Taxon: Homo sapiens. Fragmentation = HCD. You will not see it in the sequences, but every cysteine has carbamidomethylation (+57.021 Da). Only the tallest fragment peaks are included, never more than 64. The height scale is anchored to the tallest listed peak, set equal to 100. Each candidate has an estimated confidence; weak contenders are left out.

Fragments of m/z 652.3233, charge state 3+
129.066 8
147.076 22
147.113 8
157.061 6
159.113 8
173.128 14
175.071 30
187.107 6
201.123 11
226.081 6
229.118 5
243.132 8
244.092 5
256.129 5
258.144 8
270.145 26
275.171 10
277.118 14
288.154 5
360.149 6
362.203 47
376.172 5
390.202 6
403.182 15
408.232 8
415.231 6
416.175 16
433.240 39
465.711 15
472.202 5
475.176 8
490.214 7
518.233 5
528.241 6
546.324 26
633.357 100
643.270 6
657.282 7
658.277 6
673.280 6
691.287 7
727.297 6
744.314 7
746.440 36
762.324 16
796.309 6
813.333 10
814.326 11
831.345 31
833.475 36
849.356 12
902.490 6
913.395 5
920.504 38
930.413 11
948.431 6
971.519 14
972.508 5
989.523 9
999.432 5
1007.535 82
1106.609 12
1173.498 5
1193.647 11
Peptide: SSLDSSNASVSSSLSLASQK - high, 99%
Molecular formula: C78H135N23O35 | Precursor error: -0.5 ppm | Protein match: Calcium/calmodulin-dependent protein kinase type 1D (CAMK1D, Q8IU85) | Protein's organism: Homo sapiens | Precursor neutral mass: 1953.948 Da | Residues whose order the peaks leave open: S6-N7
Fragment matches:
| m/z | ion |
|---|---|
| 633.357 | y6 |
| 1007.535 | y10 |
| 362.203 | y3 |
| 433.240 | y4 |
| 920.504 | y9 |
| 746.440 | y7 |
| 833.475 | y8 |
| 831.345 | b9-H2O |
| 175.071 | b2 |
| 270.145 | b3-H2O |
| 546.324 | y5 |
| 147.076 | a2 |
| 762.324 | b8 |
| 403.182 | b4 |
| 173.128 | int. SL-CO |
| 1106.609 | y11 |
| 849.356 | b9 |
| 930.413 | b10-H2O |
| 201.123 | int. SL |
| 1193.647 | y12 |
| 275.171 | y2 |
| 989.523 | y10-H2O |
| 408.232 | y8-H2O++ |
| 258.144 | y2-NH3 |
| 159.113 | int. SV-CO |
| 147.113 | y1 |
| 691.287 | b7 |
| 744.314 | b8-H2O |
| 490.214 | b5 |
| 673.280 | b7-H2O |
| 157.061 | b2-H2O |
| 902.490 | y9-H2O |
| 415.231 | y4-H2O |
| 360.149 | int. SSNA |
| 948.431 | b10 |
| 187.107 | int. SV |
| 229.118 | int. LD |
| 288.154 | b3 |
| 472.202 | b5-H2O |